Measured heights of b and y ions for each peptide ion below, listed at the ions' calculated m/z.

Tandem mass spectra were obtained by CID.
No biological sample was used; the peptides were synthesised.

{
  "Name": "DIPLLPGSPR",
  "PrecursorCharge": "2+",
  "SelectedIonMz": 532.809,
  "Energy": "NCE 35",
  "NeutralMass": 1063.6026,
  "peakList": {"229.118": [1, "b2"],"418.753": [100, "y8²⁺"],"439.255": [3, "b4"],"513.278": [23, "y5"],"552.339": [15, "b5"],"626.362": [3, "y6"],"836.499": [6, "y8"]}
}

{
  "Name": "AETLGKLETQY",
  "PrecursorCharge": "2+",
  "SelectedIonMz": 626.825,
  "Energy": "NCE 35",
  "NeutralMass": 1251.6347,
  "peakList": {"182.081": [5, "y1"],"201.087": [8, "b2"],"302.135": [14, "b3"],"310.140": [9, "y2"],"411.187": [32, "y3"],"415.219": [14, "b4"],"472.240": [14, "b5"],"526.785": [100, "y9²⁺"],"536.288": [89, "b10²⁺"],"540.230": [8, "y4"],"591.306": [2, "y10²⁺"],"600.335": [20, "b6"],"653.314": [12, "y5"],"713.419": [12, "b7"],"781.409": [8, "y6"],"838.430": [57, "y7"],"842.462": [60, "b8"],"943.509": [28, "b9"],"951.515": [12, "y8"],"1052.562": [22, "y9"],"1071.568": [26, "b10"]}
}

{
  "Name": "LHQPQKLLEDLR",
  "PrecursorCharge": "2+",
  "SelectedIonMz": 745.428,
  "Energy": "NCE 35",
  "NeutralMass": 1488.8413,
  "peakList": {"251.150": [27, "b2"],"288.203": [46, "y2"],"379.209": [35, "b3"],"403.230": [4, "y3"],"532.273": [3, "y4"],"604.320": [2, "b5"],"620.356": [7, "y10²⁺"],"645.357": [5, "y5"],"688.886": [15, "y11²⁺"],"732.415": [2, "b6"],"758.441": [7, "y6"],"845.499": [1, "b7"],"886.536": [4, "y7"],"958.583": [2, "b8"],"1014.594": [3, "y8"],"1087.626": [5, "b9"],"1111.647": [100, "y9"],"1202.653": [56, "b10"],"1239.706": [20, "y10"],"1315.737": [3, "b11"]}
}

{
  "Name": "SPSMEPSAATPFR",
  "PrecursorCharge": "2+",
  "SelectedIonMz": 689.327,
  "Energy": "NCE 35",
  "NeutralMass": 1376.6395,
  "peakList": {"272.124": [2, "b3"],"375.201": [2, "y7²⁺"],"403.165": [3, "b4"],"419.240": [9, "y3"],"423.727": [5, "y8²⁺"],"520.288": [10, "y4"],"532.207": [30, "b5"],"591.325": [9, "y5"],"597.285": [1, "y11²⁺"],"645.811": [9, "y12²⁺"],"662.362": [7, "y6"],"716.292": [2, "b7"],"749.394": [3, "y7"],"787.329": [4, "b8"],"846.447": [100, "y8"],"858.366": [5, "b9"],"959.414": [6, "b10"],"975.489": [22, "y9"],"1106.530": [5, "y10"],"1193.562": [5, "y11"]}
}

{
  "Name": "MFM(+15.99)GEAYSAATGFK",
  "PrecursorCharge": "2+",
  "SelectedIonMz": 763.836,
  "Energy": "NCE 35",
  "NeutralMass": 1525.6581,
  "peakList": {"279.116": [6, "b2"],"294.181": [2, "y2"],"351.203": [9, "y3"],"426.152": [21, "b3"],"452.250": [21, "y4"],"483.173": [7, "b4"],"523.287": [18, "y5"],"594.325": [33, "y6"],"612.216": [28, "b5"],"624.782": [75, "y12²⁺"],"681.357": [72, "y7"],"683.253": [36, "b6"],"698.316": [40, "y13²⁺"],"844.420": [90, "y8"],"846.316": [34, "b7"],"915.457": [100, "y9"],"933.348": [12, "b8"],"1004.385": [9, "b9"],"1044.500": [18, "y10"],"1075.422": [9, "b10"],"1101.521": [99, "y11"],"1176.470": [8, "b11"],"1233.491": [3, "b12"],"1248.557": [31, "y12"],"1380.560": [10, "b13"],"1395.625": [2, "y13"]}
}

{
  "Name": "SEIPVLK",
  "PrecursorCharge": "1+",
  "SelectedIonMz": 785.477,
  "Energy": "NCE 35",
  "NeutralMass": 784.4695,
  "peakList": {"260.197": [11, "y2"],"330.166": [4, "b3"],"359.265": [2, "y3"],"427.219": [5, "b4"],"456.318": [100, "y4"],"526.287": [28, "b5"],"569.402": [60, "y5"],"639.371": [21, "b6"]}
}

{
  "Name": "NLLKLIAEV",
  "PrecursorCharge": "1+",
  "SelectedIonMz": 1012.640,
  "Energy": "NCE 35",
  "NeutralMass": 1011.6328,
  "peakList": {"341.218": [15, "b3"],"469.313": [7, "b4"],"544.334": [1, "y5"],"582.397": [37, "b5"],"672.429": [11, "y6"],"695.481": [64, "b6"],"766.519": [47, "b7"],"785.513": [7, "y7"],"895.561": [100, "b8"]}
}

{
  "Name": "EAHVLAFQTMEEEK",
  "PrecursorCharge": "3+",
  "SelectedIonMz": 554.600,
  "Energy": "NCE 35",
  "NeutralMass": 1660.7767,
  "peakList": {"276.155": [14, "y2"],"383.668": [21, "y6²⁺"],"384.706": [21, "b7²⁺"],"447.697": [21, "y7²⁺"],"448.735": [100, "b8²⁺"],"499.259": [43, "b9²⁺"],"521.232": [14, "y8²⁺"],"534.241": [29, "y4"],"564.779": [7, "b10²⁺"],"621.336": [21, "b6"],"629.300": [7, "b11²⁺"],"665.281": [43, "y5"],"693.822": [7, "b12²⁺"],"758.343": [21, "b13²⁺"],"766.329": [93, "y6"],"768.404": [29, "b7"],"894.387": [7, "y7"],"896.462": [14, "b8"]}
}

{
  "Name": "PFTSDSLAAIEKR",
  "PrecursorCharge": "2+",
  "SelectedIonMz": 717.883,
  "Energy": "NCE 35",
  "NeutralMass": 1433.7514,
  "peakList": {"245.128": [18, "b2"],"303.214": [52, "y2"],"346.176": [20, "b3"],"432.257": [30, "y3"],"433.208": [13, "b4"],"444.269": [5, "y8²⁺"],"501.783": [2, "y9²⁺"],"545.341": [40, "y4"],"548.235": [52, "b5"],"595.822": [78, "y11²⁺"],"616.378": [60, "y5"],"635.267": [8, "b6"],"669.357": [48, "y12²⁺"],"687.415": [100, "y6"],"748.351": [7, "b7"],"800.499": [30, "y7"],"819.388": [12, "b8"],"887.531": [92, "y8"],"890.425": [18, "b9"],"1002.558": [30, "y9"],"1003.509": [30, "b10"],"1089.590": [43, "y10"],"1132.552": [22, "b11"],"1190.638": [67, "y11"],"1260.647": [7, "b12"],"1337.706": [5, "y12"]}
}

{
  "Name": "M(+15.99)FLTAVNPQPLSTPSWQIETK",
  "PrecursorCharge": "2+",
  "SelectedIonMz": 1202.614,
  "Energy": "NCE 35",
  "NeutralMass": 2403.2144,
  "peakList": {"377.203": [1, "y3"],"408.195": [4, "b3"],"490.287": [4, "y4"],"509.243": [4, "b4"],"580.280": [5, "b5"],"588.798": [1, "y10²⁺"],"618.346": [7, "y5"],"645.340": [2, "y11²⁺"],"679.348": [16, "b6"],"693.867": [2, "y12²⁺"],"757.896": [6, "y13²⁺"],"793.391": [20, "b7"],"804.425": [4, "y6"],"806.422": [5, "y14²⁺"],"863.444": [5, "y15²⁺"],"890.444": [3, "b8"],"891.457": [3, "y7"],"948.497": [2, "y17²⁺"],"988.510": [62, "y8"],"999.021": [8, "y18²⁺"],"1018.503": [22, "b9"],"1055.563": [7, "y19²⁺"],"1089.557": [23, "y9"],"1115.555": [2, "b10"],"1176.589": [25, "y10"],"1228.639": [9, "b11"],"1289.674": [2, "y11"],"1315.672": [8, "b12"],"1386.726": [72, "y12"],"1416.719": [16, "b13"],"1514.785": [5, "y13"],"1600.804": [2, "b15"],"1611.838": [100, "y14"],"1725.881": [60, "y15"],"1786.883": [3, "b16"],"1824.949": [10, "y16"],"1895.986": [5, "y17"],"1914.942": [2, "b17"],"1997.034": [3, "y18"]}
}

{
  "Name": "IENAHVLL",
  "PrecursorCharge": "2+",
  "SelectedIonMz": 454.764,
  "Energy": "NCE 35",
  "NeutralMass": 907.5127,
  "peakList": {"132.102": [7, "y1"],"243.134": [43, "b2"],"245.186": [17, "y2"],"283.140": [2, "b5²⁺"],"332.674": [22, "b6²⁺"],"344.254": [3, "y3"],"357.177": [4, "b3"],"389.216": [43, "b7²⁺"],"398.222": [3, "y7²⁺"],"428.214": [3, "b4"],"481.313": [6, "y4"],"552.350": [9, "y5"],"565.273": [11, "b5"],"664.341": [42, "b6"],"666.393": [100, "y6"],"777.425": [78, "b7"],"795.436": [21, "y7"]}
}